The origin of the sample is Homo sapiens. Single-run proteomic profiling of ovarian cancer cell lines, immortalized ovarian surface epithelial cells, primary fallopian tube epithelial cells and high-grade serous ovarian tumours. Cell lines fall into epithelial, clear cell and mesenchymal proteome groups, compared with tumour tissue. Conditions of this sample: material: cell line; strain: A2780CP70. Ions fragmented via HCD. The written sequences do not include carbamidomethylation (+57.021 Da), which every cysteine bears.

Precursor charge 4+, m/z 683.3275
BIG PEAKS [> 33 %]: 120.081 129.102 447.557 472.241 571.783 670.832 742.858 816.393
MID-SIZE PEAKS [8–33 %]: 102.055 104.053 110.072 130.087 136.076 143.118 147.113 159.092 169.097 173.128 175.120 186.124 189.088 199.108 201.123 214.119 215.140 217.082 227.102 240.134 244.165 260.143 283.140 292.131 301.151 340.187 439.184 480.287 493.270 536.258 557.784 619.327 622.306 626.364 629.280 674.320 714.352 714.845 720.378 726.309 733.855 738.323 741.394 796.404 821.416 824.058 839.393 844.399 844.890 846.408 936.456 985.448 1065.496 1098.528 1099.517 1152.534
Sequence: MKPPGGESSNLFGSPEEATPSSRPNR via the M+1 peak
P(correct): 0.75
Lower-ranked matches: MKPPGGESSN(deam)LFGSPEEATPSSRPNR, probability 0.15
Protein's organism: Homo sapiens
Identified fragments under the best match: 742.858 (y14 2+), 670.832 (y12 2+), 816.393 (y15 2+), 120.081 (Imm-F), 447.557 (y12 3+), 714.352 (y13 2+), 557.784 (y10 2+), 227.102 (internal-PE), 175.120 (y1), 622.306 (y11 2+), 733.855 (y14-H2O 2+), 824.058 (y24 3+), 104.053 (Imm-M), 985.448 (b10), 217.082 (internal-ES), 260.143 (b2), 292.131 (internal-FGS), 102.055 (Imm-E), 1098.528 (b11), 199.108 (internal-TP), 189.088 (internal-ES-CO), 796.404 (y7-NH3)